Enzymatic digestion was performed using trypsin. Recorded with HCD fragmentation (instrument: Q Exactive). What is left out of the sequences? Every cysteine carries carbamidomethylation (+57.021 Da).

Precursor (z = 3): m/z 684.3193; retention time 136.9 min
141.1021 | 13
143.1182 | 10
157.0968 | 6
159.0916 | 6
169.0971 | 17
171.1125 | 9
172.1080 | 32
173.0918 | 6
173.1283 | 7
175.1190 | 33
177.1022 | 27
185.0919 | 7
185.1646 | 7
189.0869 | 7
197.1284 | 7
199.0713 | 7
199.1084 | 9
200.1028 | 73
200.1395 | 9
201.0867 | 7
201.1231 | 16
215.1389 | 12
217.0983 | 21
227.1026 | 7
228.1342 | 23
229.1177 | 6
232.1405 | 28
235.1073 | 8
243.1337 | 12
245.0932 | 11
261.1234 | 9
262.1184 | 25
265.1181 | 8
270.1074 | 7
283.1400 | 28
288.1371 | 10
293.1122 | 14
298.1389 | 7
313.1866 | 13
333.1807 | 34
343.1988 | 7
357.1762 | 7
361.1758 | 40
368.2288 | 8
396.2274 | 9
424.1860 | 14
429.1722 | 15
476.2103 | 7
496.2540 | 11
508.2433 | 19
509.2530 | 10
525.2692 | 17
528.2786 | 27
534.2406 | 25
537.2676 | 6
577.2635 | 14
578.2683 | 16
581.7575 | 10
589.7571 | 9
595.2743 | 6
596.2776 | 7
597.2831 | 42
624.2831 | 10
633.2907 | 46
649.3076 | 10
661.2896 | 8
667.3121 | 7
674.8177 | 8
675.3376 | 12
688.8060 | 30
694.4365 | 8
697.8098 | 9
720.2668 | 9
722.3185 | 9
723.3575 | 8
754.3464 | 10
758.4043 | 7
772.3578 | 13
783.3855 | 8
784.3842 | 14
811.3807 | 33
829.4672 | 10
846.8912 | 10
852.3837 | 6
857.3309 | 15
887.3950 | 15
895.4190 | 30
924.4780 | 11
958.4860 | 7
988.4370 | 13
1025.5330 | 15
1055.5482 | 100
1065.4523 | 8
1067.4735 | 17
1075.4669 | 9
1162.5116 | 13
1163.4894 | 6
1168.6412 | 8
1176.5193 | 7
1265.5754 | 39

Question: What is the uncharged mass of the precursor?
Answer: The neutral mass is 2049.936 Da, from (m/z − 1.00728) × 3.

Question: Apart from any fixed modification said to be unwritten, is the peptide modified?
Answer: No modifications to list.

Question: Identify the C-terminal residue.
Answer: Arginine, R.

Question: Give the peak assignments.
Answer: y(1) = 175.1190; y(2) = 232.1405; y(4) = 476.2103; y(7) = 857.3309; y(7)++ = 429.1722; y(9) = 1067.4735; y(9)++ = 534.2406; y(11) = 1265.5754; y(11)++ = 633.2907; y(12)++ = 697.8098; y(13)++ = 754.3464; y(14)++ = 811.3807; y(15)++ = 846.8912; y(16)++ = 895.4190; y(16)+++ = 597.2831; b(2) = 262.1184; y(11)-H2O++ = 624.2831; y(12)-H2O++ = 688.8060; b(2)-NH3 = 245.0932; int NPA = 283.1400; int NLE = 357.1762; int PANLE = 525.2692

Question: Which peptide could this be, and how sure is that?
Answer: FNPANLEPTPLHEDEDGR 0.99